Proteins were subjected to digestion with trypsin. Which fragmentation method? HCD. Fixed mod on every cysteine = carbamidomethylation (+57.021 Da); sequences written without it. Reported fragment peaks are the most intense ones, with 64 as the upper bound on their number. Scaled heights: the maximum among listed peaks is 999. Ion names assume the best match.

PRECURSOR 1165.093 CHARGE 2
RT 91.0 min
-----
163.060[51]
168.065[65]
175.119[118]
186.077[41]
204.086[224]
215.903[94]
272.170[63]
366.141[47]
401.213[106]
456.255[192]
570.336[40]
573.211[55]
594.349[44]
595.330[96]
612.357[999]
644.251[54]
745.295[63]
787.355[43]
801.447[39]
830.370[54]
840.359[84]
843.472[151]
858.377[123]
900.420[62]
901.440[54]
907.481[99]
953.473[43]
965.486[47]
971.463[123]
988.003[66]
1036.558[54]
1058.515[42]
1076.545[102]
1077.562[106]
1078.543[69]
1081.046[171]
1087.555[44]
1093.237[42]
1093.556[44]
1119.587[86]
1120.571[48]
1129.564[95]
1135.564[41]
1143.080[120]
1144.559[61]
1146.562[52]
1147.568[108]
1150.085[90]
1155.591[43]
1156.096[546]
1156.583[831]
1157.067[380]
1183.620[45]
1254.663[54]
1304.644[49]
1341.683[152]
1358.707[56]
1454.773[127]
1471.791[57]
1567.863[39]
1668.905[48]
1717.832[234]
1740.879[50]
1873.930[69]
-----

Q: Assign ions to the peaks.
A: 175.12 [y1] | 272.17 [y2] | 456.26 [y4] | 612.36 [y5] | 1358.71 [y12] | 1471.79 [y13] | 843.47 [y15^2] | 988.00 [y17^2] | 1081.05 [y18^2] | 1129.56 [y19^2] | 644.25 [b5] | 745.30 [b6] | 858.38 [b7] | 971.46 [b8] | 1058.52 [b9] | 1717.83 [b15] | 1873.93 [b16] | 594.35 [y5-H2O] | 595.33 [y5-NH3] | 1036.56 [y9-NH3] | 1183.62 [y10-NH3] | 1254.66 [y11-NH3] | 1341.68 [y12-NH3] | 1454.77 [y13-NH3] | 1567.86 [y14-NH3] | 1668.91 [y15-NH3] | 1120.57 [y19-H2O^2] | 840.36 [b7-H2O] | 953.47 [b8-H2O] | 1156.10 [p-H2O^2] | 1156.58 [p-NH3^2] | 573.21 [int. PWCE]

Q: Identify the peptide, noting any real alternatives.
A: APWCETIISAFNVLDRPSPR
How sure: almost certain, 99%